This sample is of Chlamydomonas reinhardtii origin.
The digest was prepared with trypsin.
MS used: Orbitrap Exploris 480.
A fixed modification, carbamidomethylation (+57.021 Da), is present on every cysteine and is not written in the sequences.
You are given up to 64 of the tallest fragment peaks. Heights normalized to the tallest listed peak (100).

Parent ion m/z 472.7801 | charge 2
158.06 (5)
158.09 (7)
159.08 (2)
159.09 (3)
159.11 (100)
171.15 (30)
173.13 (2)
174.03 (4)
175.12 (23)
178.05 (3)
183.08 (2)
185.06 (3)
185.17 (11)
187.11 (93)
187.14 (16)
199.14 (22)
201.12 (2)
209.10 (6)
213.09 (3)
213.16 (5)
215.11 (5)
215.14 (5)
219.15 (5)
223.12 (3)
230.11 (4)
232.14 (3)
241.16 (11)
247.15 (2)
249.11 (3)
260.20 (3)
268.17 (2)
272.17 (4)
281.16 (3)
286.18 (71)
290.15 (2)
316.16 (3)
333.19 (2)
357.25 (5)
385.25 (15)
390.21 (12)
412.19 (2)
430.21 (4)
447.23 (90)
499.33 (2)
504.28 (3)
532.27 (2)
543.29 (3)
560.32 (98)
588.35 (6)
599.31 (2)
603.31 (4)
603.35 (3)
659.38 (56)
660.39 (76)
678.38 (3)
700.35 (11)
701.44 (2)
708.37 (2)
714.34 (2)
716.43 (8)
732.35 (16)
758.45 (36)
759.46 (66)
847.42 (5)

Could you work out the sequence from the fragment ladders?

The neutral mass is 943.546 Da for the 2+ precursor at m/z 472.7801.

In the y series, reading runs from the C-terminus and begins at water plus a proton (19.018):
y1 175.12: +156.10 = R
y2 232.14: +57.02 = G
y3 333.19: +101.05 = T
y4 390.21: +57.02 = G
y5 447.23: +57.02 = G
y6 560.32: +113.09 = L/I
y7 659.38: +99.06 = V
y8 758.45: +99.07 = V
Beyond the last y ion, up to the whole peptide (MH+): 186.10 = a gap, perhaps S + V

b series read N-terminus first; origin at a proton (1.007):
b2 187.11: +186.10 = a gap, perhaps S + V
b3 286.18: +99.07 = V
b4 385.25: +99.07 = V

Sequence with mass gaps: [gap 186.10]VVLGGTGR. Leu and Ile weigh the same, so both are written L.

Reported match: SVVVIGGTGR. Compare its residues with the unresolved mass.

186.10 = SV (calculated 186.100)
The whole peptide comes to 943.545 Da, against 943.546 measured.

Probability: 99%
Fragment annotation: 158.09 = y1-NH3, 159.08 = internal-GT, 159.11 = a2, 171.15 = internal-VV-CO, 175.12 = y1, 185.17 = internal-VI-CO, 187.11 = b2, 199.14 = internal-VV, 213.16 = internal-VI, 215.11 = y2-NH3, 232.14 = y2, 268.17 = b3-H2O, 286.18 = b3, 316.16 = y3-NH3, 333.19 = y3, 357.25 = a4, 385.25 = b4, 390.21 = y4, 430.21 = y5-NH3, 447.23 = y5, 543.29 = y6-NH3, 560.32 = y6, 659.38 = y7, 758.45 = y8